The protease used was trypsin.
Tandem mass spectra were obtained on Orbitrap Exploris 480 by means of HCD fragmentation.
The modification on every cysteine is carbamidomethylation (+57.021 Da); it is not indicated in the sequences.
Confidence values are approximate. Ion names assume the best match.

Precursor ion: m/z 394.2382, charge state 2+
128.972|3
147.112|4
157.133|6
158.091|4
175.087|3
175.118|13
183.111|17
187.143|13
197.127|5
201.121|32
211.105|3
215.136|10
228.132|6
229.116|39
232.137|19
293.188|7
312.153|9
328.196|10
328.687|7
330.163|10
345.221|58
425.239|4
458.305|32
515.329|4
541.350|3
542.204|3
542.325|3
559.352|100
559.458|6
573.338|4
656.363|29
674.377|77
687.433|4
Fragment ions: y1 = 175.118; y2 = 232.137; y3 = 345.221; y4 = 458.305; y5 = 559.352; y6 = 674.377; b2 = 229.116; b3 = 330.163; y1-NH3 = 158.091; y3-NH3 = 328.196; y5-NH3 = 542.325; y6-H2O = 656.363; y6-H2O²⁺ = 328.687; b2-H2O = 211.105; b3-H2O = 312.153; b4-H2O = 425.239; a2 = 201.121; internal TL-CO = 187.143; internal TL-H2O = 197.127; internal TL = 215.136
Rank 1: LDTLIGR, favoured, 80% or LDTLLGR, outside chance, 5% or IDTILGR, outside chance, 5% or IDTLLGR, outside chance, 5%
The sequence fits with Ile and with Leu.
Measured neutral mass: 786.462 Da